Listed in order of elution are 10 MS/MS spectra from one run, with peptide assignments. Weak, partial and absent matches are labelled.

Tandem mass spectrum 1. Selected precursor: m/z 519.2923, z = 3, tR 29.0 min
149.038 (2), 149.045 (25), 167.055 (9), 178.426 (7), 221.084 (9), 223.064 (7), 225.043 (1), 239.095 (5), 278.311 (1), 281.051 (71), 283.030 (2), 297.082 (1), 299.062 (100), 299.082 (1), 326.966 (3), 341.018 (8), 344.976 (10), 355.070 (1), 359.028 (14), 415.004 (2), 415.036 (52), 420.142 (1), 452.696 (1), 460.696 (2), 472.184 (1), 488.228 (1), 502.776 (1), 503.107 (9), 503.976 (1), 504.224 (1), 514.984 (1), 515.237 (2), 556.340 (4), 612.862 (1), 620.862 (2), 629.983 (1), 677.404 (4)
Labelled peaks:
556.340  y9²⁺
620.862  y10²⁺
677.404  y11²⁺
Best match: SDLEVAHYKLKPR (65%); or another sequence or form (35%)

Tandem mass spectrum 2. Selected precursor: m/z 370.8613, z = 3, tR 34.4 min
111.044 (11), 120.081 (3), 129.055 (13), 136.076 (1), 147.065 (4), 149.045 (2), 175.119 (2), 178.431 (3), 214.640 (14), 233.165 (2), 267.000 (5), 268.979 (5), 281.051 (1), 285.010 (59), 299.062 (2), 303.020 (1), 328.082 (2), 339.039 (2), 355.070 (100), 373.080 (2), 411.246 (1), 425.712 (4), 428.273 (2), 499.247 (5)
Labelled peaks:
175.119  y1
428.273  y3
214.640  y3²⁺
425.712  y7²⁺
499.247  y8²⁺
411.246  y3-NH3
233.165  a2
120.081  imm. F
136.076  imm. Y
Best match: IFGSYDPRR (90%)
Share of listed intensity explained: 14%; Organism: Homo sapiens

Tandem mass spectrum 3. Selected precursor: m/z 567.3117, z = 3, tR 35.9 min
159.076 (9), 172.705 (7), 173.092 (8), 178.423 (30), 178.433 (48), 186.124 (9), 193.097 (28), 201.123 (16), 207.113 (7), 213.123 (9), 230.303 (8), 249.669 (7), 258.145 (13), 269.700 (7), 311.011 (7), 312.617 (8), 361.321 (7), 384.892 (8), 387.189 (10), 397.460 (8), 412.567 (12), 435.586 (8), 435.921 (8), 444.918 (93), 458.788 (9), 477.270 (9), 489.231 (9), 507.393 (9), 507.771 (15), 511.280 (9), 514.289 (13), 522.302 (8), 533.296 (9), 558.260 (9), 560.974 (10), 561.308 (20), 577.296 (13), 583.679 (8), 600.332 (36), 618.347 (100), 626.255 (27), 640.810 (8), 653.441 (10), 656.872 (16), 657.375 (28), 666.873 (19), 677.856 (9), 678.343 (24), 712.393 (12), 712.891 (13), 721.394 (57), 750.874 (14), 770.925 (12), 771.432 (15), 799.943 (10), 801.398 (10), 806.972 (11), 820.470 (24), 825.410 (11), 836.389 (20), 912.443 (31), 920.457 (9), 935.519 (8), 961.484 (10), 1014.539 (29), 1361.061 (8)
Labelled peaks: none made
Best match: unknown

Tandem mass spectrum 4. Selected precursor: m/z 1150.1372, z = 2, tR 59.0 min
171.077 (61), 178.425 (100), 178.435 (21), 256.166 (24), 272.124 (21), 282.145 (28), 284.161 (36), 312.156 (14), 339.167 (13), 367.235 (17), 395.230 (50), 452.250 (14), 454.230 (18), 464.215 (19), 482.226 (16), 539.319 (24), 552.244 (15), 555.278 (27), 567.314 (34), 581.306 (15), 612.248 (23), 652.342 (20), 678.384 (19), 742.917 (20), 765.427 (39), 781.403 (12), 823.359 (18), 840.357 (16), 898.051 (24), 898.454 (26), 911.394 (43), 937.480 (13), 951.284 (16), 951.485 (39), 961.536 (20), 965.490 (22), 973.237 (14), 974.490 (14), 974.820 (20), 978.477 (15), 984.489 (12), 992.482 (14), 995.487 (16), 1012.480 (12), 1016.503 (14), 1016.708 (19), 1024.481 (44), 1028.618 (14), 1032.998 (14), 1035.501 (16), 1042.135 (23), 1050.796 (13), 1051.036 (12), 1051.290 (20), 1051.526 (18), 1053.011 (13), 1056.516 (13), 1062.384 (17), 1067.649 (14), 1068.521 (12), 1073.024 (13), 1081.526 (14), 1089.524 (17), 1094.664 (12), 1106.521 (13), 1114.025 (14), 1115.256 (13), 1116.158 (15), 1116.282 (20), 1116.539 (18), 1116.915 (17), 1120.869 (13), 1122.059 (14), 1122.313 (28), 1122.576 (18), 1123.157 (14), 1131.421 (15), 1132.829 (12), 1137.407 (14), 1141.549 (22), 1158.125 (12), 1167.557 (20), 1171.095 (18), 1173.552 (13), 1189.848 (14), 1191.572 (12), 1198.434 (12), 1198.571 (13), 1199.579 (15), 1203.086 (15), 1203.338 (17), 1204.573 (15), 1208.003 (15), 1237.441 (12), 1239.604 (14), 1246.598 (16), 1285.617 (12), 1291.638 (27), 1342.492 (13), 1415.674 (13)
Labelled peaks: none made
Best match: no peptide assigned

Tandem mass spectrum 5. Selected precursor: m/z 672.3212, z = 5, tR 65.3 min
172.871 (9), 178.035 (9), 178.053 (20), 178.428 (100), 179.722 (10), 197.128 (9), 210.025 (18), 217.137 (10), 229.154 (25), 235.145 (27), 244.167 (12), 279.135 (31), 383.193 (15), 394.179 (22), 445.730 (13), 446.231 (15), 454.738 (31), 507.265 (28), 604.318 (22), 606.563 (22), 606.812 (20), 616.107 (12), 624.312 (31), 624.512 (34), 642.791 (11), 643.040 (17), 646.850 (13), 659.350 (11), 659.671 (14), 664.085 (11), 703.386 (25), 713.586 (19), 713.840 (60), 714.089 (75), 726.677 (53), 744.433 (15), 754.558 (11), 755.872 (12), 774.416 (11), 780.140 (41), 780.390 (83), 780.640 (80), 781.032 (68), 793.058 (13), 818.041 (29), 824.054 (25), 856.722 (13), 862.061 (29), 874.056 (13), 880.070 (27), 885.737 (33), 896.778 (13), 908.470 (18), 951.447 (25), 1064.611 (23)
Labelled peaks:
244.167  y2
726.677  y18³⁺
781.032  y19³⁺
862.061  y21³⁺
885.737  y22³⁺
394.179  b3
507.265  b4
604.318  b5
703.386  b6
774.416  b7
235.145  a2
383.193  int. PVAD
Best match: YVMLPVADQYDC[Carbamidomethyl]ITHYEGSTC[Carbamidomethyl]PKWKAPK (70%); or another sequence or form (30%)

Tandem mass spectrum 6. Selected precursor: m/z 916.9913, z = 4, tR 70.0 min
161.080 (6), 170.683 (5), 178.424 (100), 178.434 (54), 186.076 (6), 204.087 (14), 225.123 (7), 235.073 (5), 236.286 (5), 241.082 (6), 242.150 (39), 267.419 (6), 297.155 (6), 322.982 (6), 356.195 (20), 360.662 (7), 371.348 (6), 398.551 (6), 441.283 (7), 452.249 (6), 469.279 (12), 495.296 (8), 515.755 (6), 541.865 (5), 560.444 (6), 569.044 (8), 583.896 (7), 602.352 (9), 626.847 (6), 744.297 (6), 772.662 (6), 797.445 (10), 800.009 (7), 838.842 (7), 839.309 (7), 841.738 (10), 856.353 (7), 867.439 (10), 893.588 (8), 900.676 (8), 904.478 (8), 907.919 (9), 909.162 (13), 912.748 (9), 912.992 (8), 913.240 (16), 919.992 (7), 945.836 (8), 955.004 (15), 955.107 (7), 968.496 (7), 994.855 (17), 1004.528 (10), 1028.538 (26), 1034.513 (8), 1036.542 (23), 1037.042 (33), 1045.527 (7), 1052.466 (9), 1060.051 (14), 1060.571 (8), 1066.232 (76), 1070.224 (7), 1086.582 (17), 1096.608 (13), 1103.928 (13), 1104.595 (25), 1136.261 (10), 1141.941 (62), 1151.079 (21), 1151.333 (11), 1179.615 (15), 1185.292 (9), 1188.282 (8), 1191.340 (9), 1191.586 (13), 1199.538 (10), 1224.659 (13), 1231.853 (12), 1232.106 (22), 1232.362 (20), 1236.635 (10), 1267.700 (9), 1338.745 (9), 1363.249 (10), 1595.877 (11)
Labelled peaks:
495.296  y4
1096.608  y11
1224.659  y12
955.004  y19²⁺
1036.542  y20²⁺
994.855  y28³⁺
1028.538  y29³⁺
1066.232  y30³⁺
1103.928  y31³⁺
1141.941  y32³⁺
242.150  b2
356.195  b3
469.279  b4
797.445  b14²⁺
225.123  b2-NH3
452.249  b4-NH3
441.283  a4
912.748  precursor-NH3⁴⁺
912.992  precursor-NH3⁴⁺ M+1
913.240  precursor-NH3⁴⁺ M+2
1037.042  y20²⁺ M+1
Best match: IQNILTEEPKVTQVYAENGTVLQGSTVASVYKGK (90%)
Share of listed intensity explained: 37%; Organism: Homo sapiens

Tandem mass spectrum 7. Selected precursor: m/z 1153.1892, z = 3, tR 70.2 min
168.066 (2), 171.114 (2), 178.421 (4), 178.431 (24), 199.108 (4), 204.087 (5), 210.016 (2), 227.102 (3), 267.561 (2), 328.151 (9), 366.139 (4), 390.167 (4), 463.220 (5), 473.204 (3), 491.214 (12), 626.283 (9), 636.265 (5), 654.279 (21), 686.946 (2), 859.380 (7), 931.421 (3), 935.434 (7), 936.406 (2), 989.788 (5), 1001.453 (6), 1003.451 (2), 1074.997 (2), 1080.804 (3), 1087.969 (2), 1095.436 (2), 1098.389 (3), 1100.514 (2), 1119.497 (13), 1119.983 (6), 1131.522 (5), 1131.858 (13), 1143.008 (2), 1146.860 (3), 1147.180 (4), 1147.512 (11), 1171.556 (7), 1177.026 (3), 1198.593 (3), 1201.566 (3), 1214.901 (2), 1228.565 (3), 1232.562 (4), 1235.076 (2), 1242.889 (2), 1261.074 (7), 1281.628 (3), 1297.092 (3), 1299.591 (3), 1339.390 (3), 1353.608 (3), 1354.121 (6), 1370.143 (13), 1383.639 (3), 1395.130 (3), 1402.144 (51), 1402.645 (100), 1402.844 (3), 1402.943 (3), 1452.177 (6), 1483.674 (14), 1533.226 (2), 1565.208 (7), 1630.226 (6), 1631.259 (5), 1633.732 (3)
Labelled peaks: none made
Best match: unidentified
A peptide near this m/z would explain some peaks: TPEYYPNAGLIM[Oxidation]NYC[Carbamidomethyl]RNPDAVAAPYC[Carbamidomethyl]YTR, charge 3, m/z 1152.85; its peaks: b2 199.108, b3 328.151, b4 491.214, b5 654.279, y6 859.380, b8 936.406, y8 1001.453, y9 1100.514, y10 1171.556, y12 1383.639

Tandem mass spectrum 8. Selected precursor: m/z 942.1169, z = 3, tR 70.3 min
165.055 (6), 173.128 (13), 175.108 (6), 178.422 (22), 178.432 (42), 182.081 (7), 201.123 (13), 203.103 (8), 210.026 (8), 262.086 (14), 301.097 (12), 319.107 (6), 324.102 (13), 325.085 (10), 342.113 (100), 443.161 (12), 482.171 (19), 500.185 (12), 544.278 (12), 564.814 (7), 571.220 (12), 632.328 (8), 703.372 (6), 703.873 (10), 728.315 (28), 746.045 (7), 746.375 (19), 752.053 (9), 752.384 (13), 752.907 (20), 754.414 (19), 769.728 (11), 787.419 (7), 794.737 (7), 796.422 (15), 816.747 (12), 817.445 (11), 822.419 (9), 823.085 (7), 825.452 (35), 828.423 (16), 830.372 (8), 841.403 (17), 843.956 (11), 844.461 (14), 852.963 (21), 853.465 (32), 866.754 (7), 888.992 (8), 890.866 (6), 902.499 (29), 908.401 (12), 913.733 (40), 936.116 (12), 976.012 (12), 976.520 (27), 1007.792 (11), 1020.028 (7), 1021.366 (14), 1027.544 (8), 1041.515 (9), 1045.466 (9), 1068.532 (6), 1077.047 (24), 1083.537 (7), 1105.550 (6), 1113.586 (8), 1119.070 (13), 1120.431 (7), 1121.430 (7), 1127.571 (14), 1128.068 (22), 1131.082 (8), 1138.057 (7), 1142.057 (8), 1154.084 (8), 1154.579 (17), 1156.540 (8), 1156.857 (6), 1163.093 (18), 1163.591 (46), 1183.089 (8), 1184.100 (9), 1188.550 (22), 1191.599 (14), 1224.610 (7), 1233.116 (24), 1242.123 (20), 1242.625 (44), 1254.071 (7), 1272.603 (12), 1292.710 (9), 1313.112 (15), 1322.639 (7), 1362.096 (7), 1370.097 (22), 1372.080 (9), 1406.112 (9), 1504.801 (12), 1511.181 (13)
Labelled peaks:
182.081  y1
342.113  y2
443.161  y3
500.185  y4
571.220  y5
1021.366  y9
1120.431  y10
201.123  b2
632.328  b6
817.445  b8
564.814  b11²⁺
703.372  b13²⁺
1504.801  b14
752.907  b14²⁺
796.422  b15²⁺
852.963  b16²⁺
902.499  b17²⁺
976.012  b18²⁺
1077.047  b20²⁺
1127.571  b21²⁺
1163.093  b22²⁺
1191.599  b23²⁺
1242.123  b24²⁺
324.102  y2-H2O
482.171  y4-H2O
787.419  b15-H2O²⁺
843.956  b16-H2O²⁺
1068.532  b20-NH3²⁺
1154.084  b22-H2O²⁺
1154.579  b22-NH3²⁺
1183.089  b23-NH3²⁺
1233.116  b24-H2O²⁺
173.128  a2
936.116  precursor-H2O³⁺
301.097  int. GTC[Carbamidomethyl]-H2O
319.107  int. GTC[Carbamidomethyl]
844.461  b16-H2O²⁺ M+1
853.465  b16²⁺ M+1
976.520  b18²⁺ M+1
1121.430  y10 M+1
1128.068  b21²⁺ M+1
1163.591  b22²⁺ M+1
1242.625  b24²⁺ M+1
Best match: TVDKSTGKPTLYNVSLVM[Oxidation]SDTAGTC[Carbamidomethyl]Y (99%)
Share of listed intensity explained: 52%; Organism: Homo sapiens

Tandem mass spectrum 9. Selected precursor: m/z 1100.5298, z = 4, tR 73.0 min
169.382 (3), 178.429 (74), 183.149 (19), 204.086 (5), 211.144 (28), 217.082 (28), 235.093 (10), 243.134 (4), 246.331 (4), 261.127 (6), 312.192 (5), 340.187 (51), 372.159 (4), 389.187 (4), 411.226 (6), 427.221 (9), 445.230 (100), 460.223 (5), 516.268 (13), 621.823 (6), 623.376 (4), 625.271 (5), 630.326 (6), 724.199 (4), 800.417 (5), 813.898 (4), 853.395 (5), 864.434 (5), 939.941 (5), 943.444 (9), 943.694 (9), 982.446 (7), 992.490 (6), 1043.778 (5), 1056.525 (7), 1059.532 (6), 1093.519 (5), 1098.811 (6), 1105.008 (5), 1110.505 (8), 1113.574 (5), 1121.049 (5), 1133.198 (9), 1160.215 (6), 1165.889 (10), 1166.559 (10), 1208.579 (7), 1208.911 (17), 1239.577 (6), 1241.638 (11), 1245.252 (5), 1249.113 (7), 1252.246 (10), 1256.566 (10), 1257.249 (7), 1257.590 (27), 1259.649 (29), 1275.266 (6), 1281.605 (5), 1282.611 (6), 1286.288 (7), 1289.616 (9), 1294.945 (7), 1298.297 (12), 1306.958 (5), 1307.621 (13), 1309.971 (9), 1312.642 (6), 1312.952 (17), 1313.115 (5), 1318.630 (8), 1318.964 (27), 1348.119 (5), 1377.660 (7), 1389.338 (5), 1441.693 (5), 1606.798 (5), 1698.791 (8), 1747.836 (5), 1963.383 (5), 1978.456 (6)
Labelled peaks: none made
Best match: unidentified

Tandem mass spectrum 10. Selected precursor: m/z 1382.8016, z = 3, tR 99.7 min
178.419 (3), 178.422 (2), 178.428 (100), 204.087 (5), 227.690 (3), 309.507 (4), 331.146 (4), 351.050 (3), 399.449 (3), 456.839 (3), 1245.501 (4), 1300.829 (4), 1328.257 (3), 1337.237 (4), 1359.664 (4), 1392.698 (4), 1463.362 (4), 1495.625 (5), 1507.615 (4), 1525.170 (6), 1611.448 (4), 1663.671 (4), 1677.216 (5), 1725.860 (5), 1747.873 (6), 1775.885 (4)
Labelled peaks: none made
Best match: no peptide assigned

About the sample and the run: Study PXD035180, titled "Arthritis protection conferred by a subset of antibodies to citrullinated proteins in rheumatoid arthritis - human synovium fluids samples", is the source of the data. Sample species: Homo sapiens. The sample: material: synovial fluid, immunoprecipitated; clinical group: rheumatoid arthritis. Digestion of the proteins employed trypsin. The fragmentation method was HCD, and the measurements were made on Orbitrap Fusion Lumos.